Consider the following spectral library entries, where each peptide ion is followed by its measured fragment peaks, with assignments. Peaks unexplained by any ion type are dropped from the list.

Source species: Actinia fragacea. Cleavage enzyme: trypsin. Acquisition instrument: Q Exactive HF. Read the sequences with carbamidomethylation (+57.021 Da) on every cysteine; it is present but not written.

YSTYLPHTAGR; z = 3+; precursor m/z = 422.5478
110.071 7 imm(H)
136.075 100 imm(Y)
175.118 6 y_1
223.107 9 a_2
235.118 7 internal PH
237.123 11 internal TY-CO
265.118 9 internal TY
271.145 7 y_5++
310.666 4 y_6-H2O++
319.671 15 y_6++
334.139 12 b_3-H2O
352.149 3 b_3
376.213 3 y_7++
404.224 9 y_4
541.282 6 y_5
638.335 47 y_6
751.418 6 y_7
Certainty: secure

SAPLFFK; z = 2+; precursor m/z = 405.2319
120.081 21 imm(F)
129.102 23 y_1-H2O
130.086 8 y_1-NH3
131.081 100 a_2
147.112 23 y_1
159.076 31 b_2
276.170 5 y_2-H2O
294.180 27 y_2
326.195 54 y_5++
358.211 27 internal PLF
441.248 41 y_3
505.279 6 internal PLFF
554.332 33 y_4
651.384 41 y_5
Certainty: secure

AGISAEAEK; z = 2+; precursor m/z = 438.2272
101.071 7 a_2
102.055 5 imm(E)
129.066 10 b_2
129.102 19 y_1-H2O
130.086 10 y_1-NH3
131.081 29 internal SA-CO
143.118 28 internal GI-CO
147.112 21 y_1
159.076 23 internal SA
171.112 10 internal GI
201.086 8 internal AE
201.123 6 internal IS
242.150 4 b_3
258.144 11 y_2-H2O
276.155 10 y_2
288.118 9 internal SAE
347.191 19 y_3
359.155 7 internal SAEA
458.227 4 y_4-H2O
476.234 11 y_4
547.271 20 y_5
616.288 7 y_6-H2O
634.302 100 y_6
747.386 10 y_7
804.408 20 y_8
Certainty: secure

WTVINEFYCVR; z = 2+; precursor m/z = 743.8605
120.081 84 imm(F)
136.075 36 imm(Y)
159.091 91 imm(W)
175.119 25 y_1
201.123 24 internal TV
270.123 69 b_2-H2O
288.134 35 b_2
369.190 57 b_3-H2O
597.274 39 y_4
873.391 28 y_6
987.430 100 y_7
1100.518 91 y_8
1199.588 55 y_9
1300.646 33 y_10
Certainty: secure

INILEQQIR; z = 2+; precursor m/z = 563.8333
101.071 3 imm(Q)
158.092 3 y_1-NH3
175.119 15 y_1
199.180 5 internal IL-CO
200.139 21 a_2
211.107 14 b_2-NH3
227.175 4 internal IL
228.134 100 b_2
288.202 6 y_2
313.221 3 a_3
324.190 3 b_3-NH3
341.217 19 b_3
416.261 6 y_3
527.289 3 y_4-NH3
544.318 28 y_4
655.351 5 y_5-H2O
656.335 4 y_5-NH3
673.361 70 y_5
786.444 96 y_6
899.528 61 y_7
996.546 4 y_8-NH3
1013.571 27 y_8
Certainty: secure

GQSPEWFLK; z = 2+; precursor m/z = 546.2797
120.081 100 imm(F)
129.102 34 y_1-H2O
130.086 18 y_1-NH3
147.112 37 y_1
159.091 21 imm(W)
169.060 38 b_2-NH3
186.087 62 b_2
593.344 22 y_4
819.437 37 y_6
906.467 39 y_7
Certainty: secure